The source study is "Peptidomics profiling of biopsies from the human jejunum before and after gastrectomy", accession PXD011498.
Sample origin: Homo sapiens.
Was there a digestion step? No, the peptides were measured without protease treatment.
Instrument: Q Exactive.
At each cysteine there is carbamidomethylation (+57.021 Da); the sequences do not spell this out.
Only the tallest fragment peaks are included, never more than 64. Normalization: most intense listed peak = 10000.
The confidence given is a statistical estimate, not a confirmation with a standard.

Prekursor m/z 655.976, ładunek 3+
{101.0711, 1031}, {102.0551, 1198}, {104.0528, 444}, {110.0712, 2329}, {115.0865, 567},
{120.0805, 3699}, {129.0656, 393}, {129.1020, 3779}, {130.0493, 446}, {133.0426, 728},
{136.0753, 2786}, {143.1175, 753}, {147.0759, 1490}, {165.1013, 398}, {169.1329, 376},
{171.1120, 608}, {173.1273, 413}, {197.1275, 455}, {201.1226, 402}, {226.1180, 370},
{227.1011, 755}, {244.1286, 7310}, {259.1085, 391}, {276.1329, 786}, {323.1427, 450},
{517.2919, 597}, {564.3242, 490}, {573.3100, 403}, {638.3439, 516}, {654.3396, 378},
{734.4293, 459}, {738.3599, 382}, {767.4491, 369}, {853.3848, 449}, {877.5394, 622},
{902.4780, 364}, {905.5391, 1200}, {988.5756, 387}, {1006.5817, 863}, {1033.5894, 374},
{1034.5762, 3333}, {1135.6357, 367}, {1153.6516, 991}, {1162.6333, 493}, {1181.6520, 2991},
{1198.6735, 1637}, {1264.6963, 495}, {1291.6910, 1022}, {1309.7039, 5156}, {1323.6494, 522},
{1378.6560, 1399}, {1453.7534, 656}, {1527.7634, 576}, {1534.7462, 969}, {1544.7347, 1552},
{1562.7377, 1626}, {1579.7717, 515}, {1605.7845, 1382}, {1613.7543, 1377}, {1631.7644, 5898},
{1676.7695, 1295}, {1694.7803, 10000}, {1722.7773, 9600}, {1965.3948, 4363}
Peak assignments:
m/z 101.07: a1
m/z 120.08: immonium F
m/z 129.07: y1-H2O
m/z 130.05: y1-NH3
m/z 133.04: immonium C(cam)
m/z 147.08: y1
m/z 226.12: y2-H2O
m/z 227.10: y2-NH3
m/z 244.13: y2
m/z 738.36: b12^2+
m/z 853.38: b14-NH3^2+
m/z 1378.66: b11
m/z 1534.75: a13
m/z 1544.73: b13-H2O
m/z 1562.74: b13
m/z 1694.78: a14
m/z 1722.78: b14
What it could be:
- QRDCIPFFRSAPSCPQ [0.90]
Modifications: only the fixed ones; Formula: C84H128N26O25S2; Calculated monoisotopic mass: 1964.8985 Da; Cleavages seen: 5 of 15; Taxon: Homo sapiens; Neutral mass: 1964.906 Da; Residues whose order the peaks leave open: Q1-A11